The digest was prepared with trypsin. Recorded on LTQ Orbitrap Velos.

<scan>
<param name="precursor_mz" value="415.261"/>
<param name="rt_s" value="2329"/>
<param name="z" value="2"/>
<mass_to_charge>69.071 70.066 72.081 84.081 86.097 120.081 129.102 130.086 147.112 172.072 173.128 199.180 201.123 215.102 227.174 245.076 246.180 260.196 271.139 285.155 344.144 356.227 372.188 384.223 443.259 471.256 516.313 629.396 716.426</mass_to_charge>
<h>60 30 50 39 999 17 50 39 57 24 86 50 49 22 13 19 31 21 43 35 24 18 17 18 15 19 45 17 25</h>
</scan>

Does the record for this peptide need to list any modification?
No, there is none to report.

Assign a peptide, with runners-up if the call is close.
ISIGNVVK
Confidence: 0.99
Alternatives: none

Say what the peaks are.
72.081 → imm. V
84.081 → imm. K-NH3
86.097 → imm. L/I
129.102 → y1-H2O
130.086 → y1-NH3
147.112 → y1
172.072 → internal GN
173.128 → a2
201.123 → b2
246.180 → y2
271.139 → internal GNV
285.155 → internal IGN
372.188 → internal SIGN
384.223 → internal IGNV
516.313 → y5
629.396 → y6
716.426 → y7